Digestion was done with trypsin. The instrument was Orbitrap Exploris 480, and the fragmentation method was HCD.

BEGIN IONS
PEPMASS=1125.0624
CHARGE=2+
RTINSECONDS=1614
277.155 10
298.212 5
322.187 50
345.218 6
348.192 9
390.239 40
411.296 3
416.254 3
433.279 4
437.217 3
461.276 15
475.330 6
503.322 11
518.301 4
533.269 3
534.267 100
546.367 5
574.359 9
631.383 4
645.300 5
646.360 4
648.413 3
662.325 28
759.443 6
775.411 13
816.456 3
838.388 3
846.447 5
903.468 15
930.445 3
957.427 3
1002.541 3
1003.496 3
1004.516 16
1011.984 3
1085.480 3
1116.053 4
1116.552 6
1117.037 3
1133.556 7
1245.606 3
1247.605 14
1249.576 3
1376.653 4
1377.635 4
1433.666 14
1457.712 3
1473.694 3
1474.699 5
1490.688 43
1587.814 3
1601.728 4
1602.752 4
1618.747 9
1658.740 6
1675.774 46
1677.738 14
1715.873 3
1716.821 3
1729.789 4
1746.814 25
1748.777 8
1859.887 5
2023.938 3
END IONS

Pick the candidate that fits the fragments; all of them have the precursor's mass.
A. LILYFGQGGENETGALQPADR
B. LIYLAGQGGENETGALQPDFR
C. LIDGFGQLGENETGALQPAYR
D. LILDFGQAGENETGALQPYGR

Option B. b and y ion matches: 3 for A, 30 for B, 1 for C and 1 for D.

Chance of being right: 99%
Explained peaks:
int(IY)	277.155
y2	322.187
int(YLA)	348.192
b3	390.239
y3	437.217
int(IYLA)	461.276
a4	475.330
b4	503.322
y4	534.267
a5	546.367
b5	574.359
b6	631.383
y5-NH3	645.300
y5	662.325
b7	759.443
y6	775.411
b8	816.456
y16 2+	838.388
y7	846.447
y8	903.468
y18 2+	930.445
y9	1004.516
y19 2+	1011.984
precursor-H2O 2+	1116.053
precursor-H2O 2+ M+1	1116.552
y10	1133.556
b12	1245.606
y11	1247.605
y12	1376.653
y13	1433.666
b15	1474.699
y14	1490.688
b16	1587.814
y15-NH3	1601.728
y15	1618.747
y16-NH3	1658.740
y16	1675.774
b17	1715.873
y17-NH3	1729.789
y17	1746.814
y18	1859.887